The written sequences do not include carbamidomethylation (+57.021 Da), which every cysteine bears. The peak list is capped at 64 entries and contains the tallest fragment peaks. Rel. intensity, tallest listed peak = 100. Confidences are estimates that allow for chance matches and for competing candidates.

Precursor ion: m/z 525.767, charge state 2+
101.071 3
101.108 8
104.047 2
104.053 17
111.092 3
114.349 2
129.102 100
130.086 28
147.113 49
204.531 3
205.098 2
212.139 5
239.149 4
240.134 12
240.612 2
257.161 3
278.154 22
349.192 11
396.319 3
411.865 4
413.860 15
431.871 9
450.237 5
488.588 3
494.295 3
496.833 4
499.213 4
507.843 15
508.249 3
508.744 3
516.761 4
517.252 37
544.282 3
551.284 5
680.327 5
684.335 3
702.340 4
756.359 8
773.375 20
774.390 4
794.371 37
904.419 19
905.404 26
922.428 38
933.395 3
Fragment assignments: 101.071 (Q immonium), 101.108 (a1), 104.053 (M immonium), 129.102 (y1-H2O), 130.086 (y1-NH3), 147.113 (y1), 239.149 (b2-H2O), 240.134 (b2-NH3), 257.161 (b2), 278.154 (y2), 349.192 (y3), 450.237 (y4), 516.761 (p-H2O++), 517.252 (p-NH3++), 551.284 (y5), 680.327 (y6), 684.335 (b6-H2O), 702.340 (b6), 756.359 (b7-NH3), 773.375 (b7), 794.371 (y7), 904.419 (b8), 905.404 (y8-NH3), 922.428 (y8)
Call: KQNETTAMK
Certainty: 99%
Could also be: n/a
PTMs: none | Formula: C42H75N13O16S | Theoretical neutral mass: 1049.5175 Da | Matched intensity: 83%

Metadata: The sample is from Homo sapiens. Conditions of this sample: strain: SUP-B15; material: cells; extract: HLA class I bound peptides (immunoprecipitation); method: Q Exactive. The fragmentation method was HCD.